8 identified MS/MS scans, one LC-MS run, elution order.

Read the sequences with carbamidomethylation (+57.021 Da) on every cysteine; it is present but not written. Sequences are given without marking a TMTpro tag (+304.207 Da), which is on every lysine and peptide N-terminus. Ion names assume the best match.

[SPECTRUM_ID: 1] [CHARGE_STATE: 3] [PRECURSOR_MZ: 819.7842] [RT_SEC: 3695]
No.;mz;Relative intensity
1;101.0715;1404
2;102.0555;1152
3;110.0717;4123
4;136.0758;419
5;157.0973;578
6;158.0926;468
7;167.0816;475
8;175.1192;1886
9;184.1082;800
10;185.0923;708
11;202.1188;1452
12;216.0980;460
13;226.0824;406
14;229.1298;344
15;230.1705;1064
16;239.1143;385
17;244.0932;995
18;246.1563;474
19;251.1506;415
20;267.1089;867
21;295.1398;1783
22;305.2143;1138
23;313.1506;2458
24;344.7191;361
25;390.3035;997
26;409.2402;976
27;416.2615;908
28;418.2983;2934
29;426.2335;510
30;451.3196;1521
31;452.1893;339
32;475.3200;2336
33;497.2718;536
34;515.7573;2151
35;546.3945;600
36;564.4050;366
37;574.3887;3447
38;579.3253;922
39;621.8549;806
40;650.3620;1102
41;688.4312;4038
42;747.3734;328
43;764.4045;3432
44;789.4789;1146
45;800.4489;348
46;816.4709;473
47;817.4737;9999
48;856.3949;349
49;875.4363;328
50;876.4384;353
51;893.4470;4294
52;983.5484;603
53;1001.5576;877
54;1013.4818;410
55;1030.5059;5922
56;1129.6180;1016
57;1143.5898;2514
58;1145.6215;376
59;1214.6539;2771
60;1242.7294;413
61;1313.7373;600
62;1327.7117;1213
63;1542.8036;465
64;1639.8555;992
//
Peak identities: y1 175.1192, y2 246.1563, y4 416.2615, y5 579.3253, y6 650.3620, y7 764.4045, y8 893.4470, y9 1030.5059, y9(2+) 515.7573, y10 1143.5898, y12 1327.7117, y14 1542.8036, y15 1639.8555, b1 418.2983, b2 475.3200, b3 574.3887, b4 688.4312, b5 817.4737, b7 1001.5576, b8 1129.6180, b10 1313.7373, y1-NH3 158.0926, y2-NH3 229.1298, y7-NH3 747.3734, y8-H2O 875.4363, y9-NH3 1013.4818, b5-NH3 800.4489, b7-H2O 983.5484, a1 390.3035, a3 546.3945, a5 789.4789, internal-GV 157.0973, internal-PS-H2O 167.0816, internal-PS 185.0923, internal-SQ 216.0980, internal-NE-H2O 226.0824, internal-HE-CO 239.1143, internal-NE 244.0932, internal-IH 251.1506, internal-HE 267.1089, internal-PSQ-H2O 295.1398, internal-PSQ 313.1506, internal-PSQL 426.2335, internal-HENA 452.1893, internal-PSQLA 497.2718, Imm-Q 101.0715, Imm-E 102.0555, Imm-H 110.0717, Imm-Y 136.0758, cleaved tag 305.2143, y8-H2O M+1 876.4384
Peptide: IGVNEPSQLAIHENAYGLAR with an M+1 precursor 0.99
Calculated monoisotopic mass: 2455.3144 Da | Bond coverage: 17 of 19 | Observed mass: 2456.331 Da (M+1 peak)

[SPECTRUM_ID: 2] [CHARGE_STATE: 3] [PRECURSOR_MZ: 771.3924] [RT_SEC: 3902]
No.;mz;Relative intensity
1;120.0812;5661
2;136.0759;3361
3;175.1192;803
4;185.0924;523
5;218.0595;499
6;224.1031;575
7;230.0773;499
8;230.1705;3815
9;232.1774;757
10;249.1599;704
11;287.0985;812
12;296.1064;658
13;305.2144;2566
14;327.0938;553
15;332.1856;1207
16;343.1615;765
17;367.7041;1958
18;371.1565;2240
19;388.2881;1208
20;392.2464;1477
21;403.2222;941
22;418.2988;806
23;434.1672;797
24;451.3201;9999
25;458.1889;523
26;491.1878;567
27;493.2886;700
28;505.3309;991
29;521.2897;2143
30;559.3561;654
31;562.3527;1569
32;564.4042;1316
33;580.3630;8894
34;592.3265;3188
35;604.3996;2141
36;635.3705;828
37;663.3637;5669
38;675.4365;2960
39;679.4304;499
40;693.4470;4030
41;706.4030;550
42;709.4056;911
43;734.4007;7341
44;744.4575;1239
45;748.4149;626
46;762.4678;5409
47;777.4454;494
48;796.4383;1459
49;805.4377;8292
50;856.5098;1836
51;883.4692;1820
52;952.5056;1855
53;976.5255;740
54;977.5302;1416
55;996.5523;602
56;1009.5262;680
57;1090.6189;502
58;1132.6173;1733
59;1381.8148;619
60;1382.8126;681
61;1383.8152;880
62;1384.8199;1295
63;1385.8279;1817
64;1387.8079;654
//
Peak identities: y1 451.3201, y2 580.3630, y3 693.4470, y4 856.5098, b1 392.2464, b2 521.2897, b3 592.3265, b4 663.3637, b5 734.4007, b6 805.4377, b7 952.5056, b8 1009.5262, y2-H2O 562.3527, y3-H2O 675.4365, a4 635.3705, a5 706.4030, a6 777.4454, internal-GC 218.0595, internal-ND 230.0773, internal-GND 287.0985, internal-EAAA 343.1615, internal-FGND 434.1672, Imm-F 120.0812, Imm-Y 136.0759, cleaved tag 305.2144
Peptide: SEAAAAFGNDGCYLEK with an M+1 precursor 0.98
Calculated monoisotopic mass: 2310.1447 Da | Bond coverage: 12 of 15 | Observed mass: 2311.155 Da (M+1 peak)

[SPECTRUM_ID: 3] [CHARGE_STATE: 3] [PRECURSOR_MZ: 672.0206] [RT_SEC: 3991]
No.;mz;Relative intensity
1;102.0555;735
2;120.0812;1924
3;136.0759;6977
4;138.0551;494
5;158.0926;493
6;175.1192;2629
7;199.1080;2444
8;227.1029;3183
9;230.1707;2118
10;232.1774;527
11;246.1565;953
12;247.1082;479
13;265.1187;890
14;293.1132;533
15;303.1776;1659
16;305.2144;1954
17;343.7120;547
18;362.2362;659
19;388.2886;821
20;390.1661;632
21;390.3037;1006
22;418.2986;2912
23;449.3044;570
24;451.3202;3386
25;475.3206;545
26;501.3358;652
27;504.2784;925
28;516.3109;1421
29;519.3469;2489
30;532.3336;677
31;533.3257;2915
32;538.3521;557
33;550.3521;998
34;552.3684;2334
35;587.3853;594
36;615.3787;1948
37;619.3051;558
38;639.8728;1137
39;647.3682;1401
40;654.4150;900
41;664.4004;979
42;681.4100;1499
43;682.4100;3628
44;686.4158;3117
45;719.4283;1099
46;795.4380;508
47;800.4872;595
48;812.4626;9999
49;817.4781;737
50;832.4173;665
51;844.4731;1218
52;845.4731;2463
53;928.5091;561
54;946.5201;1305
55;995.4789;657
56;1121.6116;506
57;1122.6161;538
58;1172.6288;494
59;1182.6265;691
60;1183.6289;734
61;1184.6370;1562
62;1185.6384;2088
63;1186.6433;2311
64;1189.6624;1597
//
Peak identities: y1 175.1192, y4 504.2784, y5 619.3051, y7 832.4173, y8 995.4789, b1 362.2362, b3 516.3109, b4 615.3787, b5 686.4158, y1-NH3 158.0926, a4 587.3853, Imm-E 102.0555, Imm-Y 136.0759, cleaved tag 305.2144
Peptide: GPGVALAM[Oxidation]YNVDESIR with an M+2 precursor 0.99
Calculated monoisotopic mass: 2011.0369 Da | Bond coverage: 9 of 15 | Observed mass: 2013.040 Da (M+2 peak)

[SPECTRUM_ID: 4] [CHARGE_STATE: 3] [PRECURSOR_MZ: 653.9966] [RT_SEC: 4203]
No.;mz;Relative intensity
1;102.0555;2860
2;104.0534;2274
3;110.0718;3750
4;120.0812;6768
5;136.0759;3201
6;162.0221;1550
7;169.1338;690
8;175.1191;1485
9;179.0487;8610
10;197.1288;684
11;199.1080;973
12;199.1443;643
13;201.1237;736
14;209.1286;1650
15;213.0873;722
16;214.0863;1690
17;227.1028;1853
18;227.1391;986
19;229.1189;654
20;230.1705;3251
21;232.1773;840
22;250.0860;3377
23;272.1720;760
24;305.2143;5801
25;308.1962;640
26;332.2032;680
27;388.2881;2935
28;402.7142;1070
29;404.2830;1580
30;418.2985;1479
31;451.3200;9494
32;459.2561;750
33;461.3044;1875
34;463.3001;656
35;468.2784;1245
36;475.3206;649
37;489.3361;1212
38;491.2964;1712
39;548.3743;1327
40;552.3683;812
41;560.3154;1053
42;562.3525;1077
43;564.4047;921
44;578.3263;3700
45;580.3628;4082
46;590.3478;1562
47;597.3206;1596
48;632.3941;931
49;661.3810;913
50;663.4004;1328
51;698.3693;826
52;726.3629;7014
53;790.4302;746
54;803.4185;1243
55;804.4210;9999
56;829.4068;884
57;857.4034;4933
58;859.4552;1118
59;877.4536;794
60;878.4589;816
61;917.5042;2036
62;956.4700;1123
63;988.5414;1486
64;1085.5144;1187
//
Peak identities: y1 451.3200, y2 580.3628, b1 468.2784, b2 597.3206, b3 726.3629, b4 857.4034, b5 956.4700, b6 1085.5144, y2-H2O 562.3525, y3-CH4SO 663.4004, a3 698.3693, a4 829.4068, Imm-E 102.0555, Imm-M 104.0534, Imm-F 120.0812, Imm-Y 136.0759, cleaved tag 305.2143
Peptide: YEEMVEFM[Oxidation]EK with an M+1 precursor 0.99
Calculated monoisotopic mass: 1957.9662 Da | Bond coverage: 8 of 9 | Observed mass: 1958.968 Da (M+1 peak)

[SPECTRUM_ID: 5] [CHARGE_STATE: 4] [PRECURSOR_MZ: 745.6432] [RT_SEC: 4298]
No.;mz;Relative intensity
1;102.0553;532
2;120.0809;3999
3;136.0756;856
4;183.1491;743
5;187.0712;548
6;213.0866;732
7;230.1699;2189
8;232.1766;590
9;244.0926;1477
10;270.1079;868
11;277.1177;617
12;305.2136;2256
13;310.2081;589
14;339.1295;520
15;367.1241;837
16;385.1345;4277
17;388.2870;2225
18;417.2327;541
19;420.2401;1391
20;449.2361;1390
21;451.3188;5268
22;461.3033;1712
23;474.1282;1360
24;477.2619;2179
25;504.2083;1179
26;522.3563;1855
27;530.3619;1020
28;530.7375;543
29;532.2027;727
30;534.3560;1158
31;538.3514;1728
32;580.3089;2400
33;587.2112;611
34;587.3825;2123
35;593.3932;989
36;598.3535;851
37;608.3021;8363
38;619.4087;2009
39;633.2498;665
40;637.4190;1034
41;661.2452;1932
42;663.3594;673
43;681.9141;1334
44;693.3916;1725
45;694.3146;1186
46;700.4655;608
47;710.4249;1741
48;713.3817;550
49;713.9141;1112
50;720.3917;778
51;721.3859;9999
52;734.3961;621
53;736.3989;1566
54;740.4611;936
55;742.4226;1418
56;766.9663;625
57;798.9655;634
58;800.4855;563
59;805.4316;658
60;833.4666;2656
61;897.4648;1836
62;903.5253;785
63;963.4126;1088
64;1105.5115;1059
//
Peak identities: y1 451.3188, y2 598.3535, y3 713.3817, y5 897.4648, y5(2+) 449.2361, y7(2+) 713.9141, y8(2+) 742.4226, y9(2+) 798.9655, y12(3+) 663.3594, b1 420.2401, b2 477.2619, b3 608.3021, b4 721.3859, b8 1105.5115, y2-CH4SO 534.3560, y5-CH4SO 833.4666, y7-CH4SO(2+) 681.9141, y8-CH4SO(2+) 710.4249, y9-CH4SO(2+) 766.9663, a3 580.3089, a4 693.3916, internal-PN[Deamidated] 213.0866, internal-PN[Deamidated]G 270.1079, internal-FE 277.1177, internal-PN[Deamidated]GD 385.1345, internal-PK 530.3619, internal-PN[Deamidated]GDF 532.2027, internal-GPK 587.3825, internal-PN[Deamidated]GDFE 661.2452, internal-LGPK 700.4655, Imm-E 102.0553, Imm-F 120.0809, cleaved tag 305.2136
Peptide: DGMLPN[Deamidated]GDFELGPKPSDM[Oxidation]K with an M+2 precursor 0.90
Calculated monoisotopic mass: 2976.5394 Da | Bond coverage: 13 of 18 | Observed mass: 2978.544 Da (M+2 peak)

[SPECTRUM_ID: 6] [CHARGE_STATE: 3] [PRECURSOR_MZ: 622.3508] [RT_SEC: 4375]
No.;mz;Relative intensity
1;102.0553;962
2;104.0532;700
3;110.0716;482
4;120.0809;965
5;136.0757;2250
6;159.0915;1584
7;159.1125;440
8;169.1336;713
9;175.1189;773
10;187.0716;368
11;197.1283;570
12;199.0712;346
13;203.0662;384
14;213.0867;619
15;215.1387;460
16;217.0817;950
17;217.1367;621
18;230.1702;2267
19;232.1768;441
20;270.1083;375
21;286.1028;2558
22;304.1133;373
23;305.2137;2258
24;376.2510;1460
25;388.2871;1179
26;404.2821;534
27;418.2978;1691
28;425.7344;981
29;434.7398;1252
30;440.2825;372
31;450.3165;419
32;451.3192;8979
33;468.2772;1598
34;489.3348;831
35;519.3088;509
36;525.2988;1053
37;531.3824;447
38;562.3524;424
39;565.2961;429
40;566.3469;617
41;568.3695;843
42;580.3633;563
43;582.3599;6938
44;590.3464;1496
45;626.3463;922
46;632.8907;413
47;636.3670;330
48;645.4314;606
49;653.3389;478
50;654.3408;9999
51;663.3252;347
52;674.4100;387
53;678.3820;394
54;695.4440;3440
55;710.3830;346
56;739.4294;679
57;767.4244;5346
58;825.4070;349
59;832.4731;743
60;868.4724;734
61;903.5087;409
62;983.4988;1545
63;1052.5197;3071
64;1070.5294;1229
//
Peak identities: y1 451.3192, y2 582.3599, y3 695.4440, b1 468.2772, b2 525.2988, b3 654.3408, b4 767.4244, b5 868.4724, b6 983.4988, b7 1070.5294, b7-H2O 1052.5197, a1 440.2825, a3 626.3463, a4 739.4294, internal-GE 187.0716, internal-IT-H2O 197.1283, internal-TD-H2O 199.0712, internal-DS 203.0662, internal-IT 215.1387, internal-TD 217.0817, internal-TDS-H2O 286.1028, internal-TDS 304.1133, Imm-E 102.0553, Imm-M 104.0532, Imm-Y 136.0757, cleaved tag 305.2137
Peptide: YGEITDSVIMK with an M+1 precursor 0.99
Calculated monoisotopic mass: 1863.0309 Da | Bond coverage: 10 of 10 | Observed mass: 1864.031 Da (M+1 peak)

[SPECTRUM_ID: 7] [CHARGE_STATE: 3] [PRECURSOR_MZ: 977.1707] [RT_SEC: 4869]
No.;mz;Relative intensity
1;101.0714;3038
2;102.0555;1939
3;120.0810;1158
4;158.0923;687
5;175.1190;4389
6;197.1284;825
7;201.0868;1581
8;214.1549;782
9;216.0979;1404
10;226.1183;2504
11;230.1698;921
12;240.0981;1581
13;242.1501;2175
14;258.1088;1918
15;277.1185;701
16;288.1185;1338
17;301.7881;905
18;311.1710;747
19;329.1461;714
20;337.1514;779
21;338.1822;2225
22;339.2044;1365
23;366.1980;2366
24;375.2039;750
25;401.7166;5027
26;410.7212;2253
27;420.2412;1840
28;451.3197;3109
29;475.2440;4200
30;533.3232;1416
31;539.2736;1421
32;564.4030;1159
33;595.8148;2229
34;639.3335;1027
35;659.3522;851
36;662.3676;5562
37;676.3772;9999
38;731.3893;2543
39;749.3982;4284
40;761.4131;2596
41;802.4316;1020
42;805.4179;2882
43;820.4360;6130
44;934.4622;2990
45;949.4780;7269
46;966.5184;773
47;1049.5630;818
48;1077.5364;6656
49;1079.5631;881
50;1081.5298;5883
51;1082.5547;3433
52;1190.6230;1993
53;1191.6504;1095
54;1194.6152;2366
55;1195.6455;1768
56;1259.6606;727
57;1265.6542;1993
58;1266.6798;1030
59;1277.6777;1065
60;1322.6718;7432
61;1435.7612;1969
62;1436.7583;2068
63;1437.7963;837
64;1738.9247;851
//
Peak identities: y1 175.1190, y2 338.1822, y5 676.3772, y6 805.4179, y7 934.4622, y8 1081.5298, y9 1194.6152, y10 1265.6542, y11 1322.6718, y12 1435.7612, b1 420.2412, b2 533.3232, b3 662.3676, b4 749.3982, b5 820.4360, b6 949.4780, b7 1077.5364, b8 1190.6230, y1-NH3 158.0923, y5-NH3 659.3522, b4-H2O 731.3893, b5-H2O 802.4316, internal-AE 201.0868, internal-QL-CO 214.1549, internal-SQ 216.0979, internal-PQ 226.1183, internal-EQ-H2O 240.0981, internal-QL 242.1501, internal-EQ 258.1088, internal-FE 277.1185, internal-ESA 288.1185, internal-AEQ 329.1461, internal-PQI 339.2044, Imm-Q 101.0714, Imm-E 102.0555, Imm-F 120.0810, y12 M+1 1436.7583
Peptide: DLESAEQLSSQIGALFEEPQIYR with an M+2 precursor 0.95
Calculated monoisotopic mass: 2926.4885 Da | Bond coverage: 18 of 22 | Observed mass: 2928.490 Da (M+2 peak)

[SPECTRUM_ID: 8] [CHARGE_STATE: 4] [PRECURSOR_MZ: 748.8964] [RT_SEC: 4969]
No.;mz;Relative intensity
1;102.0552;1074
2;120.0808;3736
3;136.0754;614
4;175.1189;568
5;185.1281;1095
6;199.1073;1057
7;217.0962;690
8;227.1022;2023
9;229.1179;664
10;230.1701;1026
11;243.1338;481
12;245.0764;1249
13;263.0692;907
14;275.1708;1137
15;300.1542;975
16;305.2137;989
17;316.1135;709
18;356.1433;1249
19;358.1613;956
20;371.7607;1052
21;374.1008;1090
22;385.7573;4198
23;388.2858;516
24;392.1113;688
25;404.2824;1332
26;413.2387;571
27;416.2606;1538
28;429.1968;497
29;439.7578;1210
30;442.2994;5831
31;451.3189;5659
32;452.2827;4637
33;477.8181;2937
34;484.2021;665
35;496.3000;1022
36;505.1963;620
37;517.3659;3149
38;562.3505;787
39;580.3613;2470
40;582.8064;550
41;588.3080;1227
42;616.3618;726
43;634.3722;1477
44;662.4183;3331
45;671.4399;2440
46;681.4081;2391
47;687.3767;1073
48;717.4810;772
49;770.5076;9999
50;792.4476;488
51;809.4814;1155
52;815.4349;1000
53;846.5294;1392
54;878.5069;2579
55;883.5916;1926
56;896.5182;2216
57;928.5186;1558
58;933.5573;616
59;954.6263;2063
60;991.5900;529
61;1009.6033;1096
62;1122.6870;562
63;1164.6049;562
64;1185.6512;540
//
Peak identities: y1 451.3189, y2 580.3613, y3 681.4081, y7 1164.6049, y7(2+) 582.8064, b1 452.2827, b3 662.4183, b4 809.4814, b5 896.5182, b6 1009.6033, b7 1122.6870, y2-H2O 562.3505, y4-NH3 792.4476, b5-H2O 878.5069, b6-H2O 991.5900, internal-PEE 356.1433, internal-LED 358.1613, internal-EDM[Oxidation]-H2O 374.1008, internal-EDM[Oxidation] 392.1113, internal-PEEQ 484.2021, internal-LEDM[Oxidation] 505.1963, Imm-E 102.0552, Imm-F 120.0808, cleaved tag 305.2137
Peptide: FPIFSILEDM[Oxidation]LEAPEEQTEK with an M+2 precursor 0.99
Calculated monoisotopic mass: 2989.5491 Da | Bond coverage: 10 of 19 | Observed mass: 2991.556 Da (M+2 peak)

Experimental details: The sample under study is from Arabidopsis thaliana. Experimental condition: material: seedlings; medium: MS solid medium. Digest: trypsin. Measured on Q Exactive HF (HCD).